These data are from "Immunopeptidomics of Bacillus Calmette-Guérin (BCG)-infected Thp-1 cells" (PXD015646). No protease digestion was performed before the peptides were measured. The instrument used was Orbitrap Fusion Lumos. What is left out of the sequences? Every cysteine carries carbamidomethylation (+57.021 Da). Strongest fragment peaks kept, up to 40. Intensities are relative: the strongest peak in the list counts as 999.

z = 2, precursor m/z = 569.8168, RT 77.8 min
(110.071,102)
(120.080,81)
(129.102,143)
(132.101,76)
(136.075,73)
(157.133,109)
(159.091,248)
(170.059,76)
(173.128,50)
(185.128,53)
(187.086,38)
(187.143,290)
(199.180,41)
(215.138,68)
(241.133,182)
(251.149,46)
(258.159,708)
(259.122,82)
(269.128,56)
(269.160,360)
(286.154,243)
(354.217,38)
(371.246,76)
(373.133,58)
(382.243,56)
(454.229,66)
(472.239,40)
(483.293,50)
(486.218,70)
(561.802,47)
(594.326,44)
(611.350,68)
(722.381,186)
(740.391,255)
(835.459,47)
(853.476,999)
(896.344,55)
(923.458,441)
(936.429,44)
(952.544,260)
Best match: WVLEQTIHL [99%]
Chemical formula: C54H83N13O14; Precursor error: +0.7 ppm; Precursor neutral mass: 1137.619 Da; Order taken from the database: none
Marked peaks:
132.101	y1
269.160	y2
382.243	y3
483.293	y4
611.350	y5
740.391	y6
853.476	y7
952.544	y8
286.154	b2
251.149	y2-H2O
594.326	y5-NH3
722.381	y6-H2O
835.459	y7-H2O
258.159	a2
371.246	a3
187.143	int. TI-CO
215.138	int. TI
472.239	int. LEQT
110.071	immonium H
159.091	immonium W